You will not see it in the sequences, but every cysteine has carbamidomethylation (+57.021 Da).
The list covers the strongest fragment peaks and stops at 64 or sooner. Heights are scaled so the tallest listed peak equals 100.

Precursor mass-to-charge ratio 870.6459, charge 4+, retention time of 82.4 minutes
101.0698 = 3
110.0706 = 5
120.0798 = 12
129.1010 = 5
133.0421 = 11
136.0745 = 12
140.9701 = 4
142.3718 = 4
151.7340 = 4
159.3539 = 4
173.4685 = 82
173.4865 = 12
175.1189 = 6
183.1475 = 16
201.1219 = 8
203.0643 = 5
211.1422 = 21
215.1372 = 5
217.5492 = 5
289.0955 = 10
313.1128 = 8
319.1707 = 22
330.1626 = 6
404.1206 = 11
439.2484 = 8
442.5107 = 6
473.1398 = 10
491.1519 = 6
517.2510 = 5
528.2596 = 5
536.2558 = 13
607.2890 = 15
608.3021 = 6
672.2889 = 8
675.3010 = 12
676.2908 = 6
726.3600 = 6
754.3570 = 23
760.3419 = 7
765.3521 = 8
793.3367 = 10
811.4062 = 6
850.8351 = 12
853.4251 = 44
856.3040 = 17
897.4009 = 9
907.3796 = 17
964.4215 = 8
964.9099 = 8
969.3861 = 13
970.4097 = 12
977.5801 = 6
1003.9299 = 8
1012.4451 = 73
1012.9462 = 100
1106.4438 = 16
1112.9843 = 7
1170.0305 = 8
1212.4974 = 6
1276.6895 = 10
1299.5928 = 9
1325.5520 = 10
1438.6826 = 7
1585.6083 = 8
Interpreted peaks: imm. Q at 101.07; imm. H at 110.07; imm. F at 120.08; imm. C(cam) at 133.04; imm. Y at 136.07; y1 at 175.12; IP-CO internal at 183.15; SI internal at 201.12; DS internal at 203.06; IP internal at 211.14; CQ internal at 289.10; y3 at 319.17; CQD internal at 404.12; PLID internal at 439.25; CQDS internal at 491.15; b6 at 536.26; b7 at 607.29; b13^2+ at 672.29; y17^3+ at 675.30; a8 at 726.36; b8 at 754.36; y14^2+ at 850.84; b9 at 853.43; y7 at 856.30; y15^2+ at 907.38; y8 at 969.39; y17-NH3^2+ at 1003.93; y17^2+ at 1012.45; y17^2+ isotope at 1012.95; y9 at 1106.44; b13-H2O at 1325.55
Best candidate: GGHGQVAFVCQDSIPLIDSQTYHLMCMDGSR
P(correct): 99%
Modified residues: only the fixed ones; Molecular formula: C146H227N43O48S4; Precursor mass error: +0.5 ppm; Explained intensity: 64%; Cleavages seen: 13 of 30; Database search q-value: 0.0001; From protein: Serotransferrin (H4Q32_003929, A0ABQ8MX81); Residues: 147-177; Protein's organism: Labeo rohita; Order not shown by the fragments: G1-V6, C10-S13, P15-L16, D18-Y22, M25-D28, G29-S30

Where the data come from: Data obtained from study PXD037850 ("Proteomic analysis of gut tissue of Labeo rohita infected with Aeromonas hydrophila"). The sample material stems from Labeo rohita. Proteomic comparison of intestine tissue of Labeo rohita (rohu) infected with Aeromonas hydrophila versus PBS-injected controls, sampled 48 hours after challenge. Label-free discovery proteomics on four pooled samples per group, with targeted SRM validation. The protease used was trypsin. Peptides were fragmented with HCD and the spectra were recorded on Orbitrap Fusion.